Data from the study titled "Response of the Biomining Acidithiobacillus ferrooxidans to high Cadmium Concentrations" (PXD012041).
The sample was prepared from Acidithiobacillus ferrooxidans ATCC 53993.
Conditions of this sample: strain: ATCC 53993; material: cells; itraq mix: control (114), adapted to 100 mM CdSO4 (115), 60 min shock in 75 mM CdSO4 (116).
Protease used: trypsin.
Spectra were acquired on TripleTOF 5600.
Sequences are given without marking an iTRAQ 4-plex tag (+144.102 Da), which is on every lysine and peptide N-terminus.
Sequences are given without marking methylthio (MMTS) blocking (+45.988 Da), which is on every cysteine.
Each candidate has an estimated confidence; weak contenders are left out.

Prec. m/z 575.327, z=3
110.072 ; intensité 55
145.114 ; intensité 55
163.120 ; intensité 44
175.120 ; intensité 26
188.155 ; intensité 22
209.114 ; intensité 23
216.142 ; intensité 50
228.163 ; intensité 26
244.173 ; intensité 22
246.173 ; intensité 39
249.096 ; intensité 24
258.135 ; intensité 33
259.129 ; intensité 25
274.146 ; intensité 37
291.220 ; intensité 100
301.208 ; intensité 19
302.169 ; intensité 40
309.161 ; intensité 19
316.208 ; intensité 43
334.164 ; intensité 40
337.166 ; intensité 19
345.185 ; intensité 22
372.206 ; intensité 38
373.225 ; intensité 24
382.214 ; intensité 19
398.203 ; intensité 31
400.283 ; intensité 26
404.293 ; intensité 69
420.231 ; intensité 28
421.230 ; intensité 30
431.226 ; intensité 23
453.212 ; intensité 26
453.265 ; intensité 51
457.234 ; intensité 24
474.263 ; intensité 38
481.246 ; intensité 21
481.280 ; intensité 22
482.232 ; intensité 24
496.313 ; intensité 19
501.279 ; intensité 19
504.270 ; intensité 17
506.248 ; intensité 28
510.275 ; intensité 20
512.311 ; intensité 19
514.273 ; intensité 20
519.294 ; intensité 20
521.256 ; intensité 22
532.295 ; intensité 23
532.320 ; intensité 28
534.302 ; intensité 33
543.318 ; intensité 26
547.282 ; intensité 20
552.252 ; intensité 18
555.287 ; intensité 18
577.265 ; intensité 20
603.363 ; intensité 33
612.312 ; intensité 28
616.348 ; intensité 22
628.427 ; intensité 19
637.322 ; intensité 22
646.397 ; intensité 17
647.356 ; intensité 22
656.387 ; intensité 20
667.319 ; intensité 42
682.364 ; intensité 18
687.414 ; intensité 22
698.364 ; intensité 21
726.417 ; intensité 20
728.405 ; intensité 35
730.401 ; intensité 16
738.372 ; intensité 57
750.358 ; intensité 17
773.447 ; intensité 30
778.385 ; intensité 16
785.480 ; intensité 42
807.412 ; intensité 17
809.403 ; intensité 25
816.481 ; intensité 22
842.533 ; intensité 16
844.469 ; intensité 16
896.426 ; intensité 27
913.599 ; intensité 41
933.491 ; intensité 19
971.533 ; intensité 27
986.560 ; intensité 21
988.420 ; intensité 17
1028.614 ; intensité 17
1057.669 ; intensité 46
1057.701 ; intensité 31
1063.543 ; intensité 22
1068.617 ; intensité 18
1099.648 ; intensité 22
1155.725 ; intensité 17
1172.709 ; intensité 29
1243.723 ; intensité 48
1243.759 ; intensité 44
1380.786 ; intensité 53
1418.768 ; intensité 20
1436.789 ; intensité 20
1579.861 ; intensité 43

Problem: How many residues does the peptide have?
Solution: 13 residues in total.

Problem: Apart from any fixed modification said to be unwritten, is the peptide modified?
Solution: Modifications to report: none.

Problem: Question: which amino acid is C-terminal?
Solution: K, that is, lysine.

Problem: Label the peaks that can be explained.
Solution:
291.220: y1
404.293: y2
1057.669: y8
1172.709: y9
1243.759: y10
1380.786: y11
216.142: b1
667.319: b5
334.164: b5++
738.372: b6
809.403: b7
628.427: y4-H2O
785.480: y5-NH3
188.155: a1
316.208: a2
453.265: a3
110.072: Imm-H

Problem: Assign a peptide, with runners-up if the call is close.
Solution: AQHADAALREILK
Posterior probability: 98%

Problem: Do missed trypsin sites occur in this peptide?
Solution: The missed-cleavage count is 1, with no cut after R9.